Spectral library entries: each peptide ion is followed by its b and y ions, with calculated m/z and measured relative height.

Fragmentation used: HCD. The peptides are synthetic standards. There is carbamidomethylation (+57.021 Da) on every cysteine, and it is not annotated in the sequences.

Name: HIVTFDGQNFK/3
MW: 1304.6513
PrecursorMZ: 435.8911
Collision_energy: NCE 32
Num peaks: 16
147.113 22 y1
251.150 100 b2
268.645 1 y4(2+)
294.181 34 y2
297.156 1 y5(2+)
350.219 60 b3
354.669 2 y6(2+)
408.224 43 y3
451.266 86 b4
536.283 9 y4
593.304 83 y5
598.335 14 b5
708.331 78 y6
713.362 4 b6
855.400 5 y7
898.442 1 b8

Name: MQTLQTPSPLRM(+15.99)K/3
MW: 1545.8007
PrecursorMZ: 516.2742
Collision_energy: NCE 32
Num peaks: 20
147.113 24 y1
260.106 43 b2
294.148 5 y2
330.697 16 y5(2+)
361.154 15 b3
374.213 3 y6(2+)
422.739 30 y7(2+)
450.249 6 y3
473.263 21 y8(2+)
474.238 9 b4
537.292 16 y9(2+)
593.834 13 y10(2+)
644.358 48 y11(2+)
660.386 39 y5
703.344 3 b6
708.387 13 y12(2+)
747.418 17 y6
844.471 100 y7
945.519 28 y8
1073.577 9 y9

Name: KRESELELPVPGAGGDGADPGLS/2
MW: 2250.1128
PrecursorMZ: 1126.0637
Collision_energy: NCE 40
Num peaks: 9
219.134 19 y2
373.208 74 y4
630.321 20 b5
743.405 17 b6
872.447 100 b7
985.531 31 b8
1070.475 10 y13
1082.584 19 b9
1181.652 36 b10